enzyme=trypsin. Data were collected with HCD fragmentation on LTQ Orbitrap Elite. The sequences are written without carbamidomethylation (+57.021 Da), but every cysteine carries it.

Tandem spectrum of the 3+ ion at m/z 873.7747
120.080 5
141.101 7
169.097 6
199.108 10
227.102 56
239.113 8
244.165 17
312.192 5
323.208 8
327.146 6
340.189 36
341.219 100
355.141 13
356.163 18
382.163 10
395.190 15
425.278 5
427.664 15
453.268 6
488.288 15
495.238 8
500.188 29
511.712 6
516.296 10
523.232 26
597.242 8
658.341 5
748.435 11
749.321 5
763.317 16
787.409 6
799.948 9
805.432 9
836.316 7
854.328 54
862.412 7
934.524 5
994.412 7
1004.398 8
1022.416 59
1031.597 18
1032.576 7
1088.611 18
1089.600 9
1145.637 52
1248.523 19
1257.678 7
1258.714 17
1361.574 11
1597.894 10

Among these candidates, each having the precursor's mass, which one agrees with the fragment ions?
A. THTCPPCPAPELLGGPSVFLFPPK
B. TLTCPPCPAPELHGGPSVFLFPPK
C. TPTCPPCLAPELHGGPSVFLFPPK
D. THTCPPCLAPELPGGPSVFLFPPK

A.

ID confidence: 99%
Peak annotations:
341.22 → y3
1022.42 → b9
227.10 → internal-PE
854.33 → b7
1145.64 → y11
340.19 → internal-PEL
500.19 → b4
523.23 → internal-PPCPA
1248.52 → b11
1031.60 → y9
1088.61 → y10
1258.71 → y12
244.17 → y2
427.66 → b7(2+)
488.29 → y4
395.19 → internal-PAPE
355.14 → internal-CPP
748.44 → y6
1361.57 → b12
1597.89 → y15
516.30 → y9(2+)
199.11 → internal-PE-CO
597.24 → b5
1004.40 → b9-H2O
323.21 → y3-H2O
239.11 → b2
836.32 → b7-H2O
141.10 → internal-PA-CO
511.71 → b9(2+)
169.10 → internal-PA
453.27 → internal-PELL
934.52 → y8
120.08 → imm. F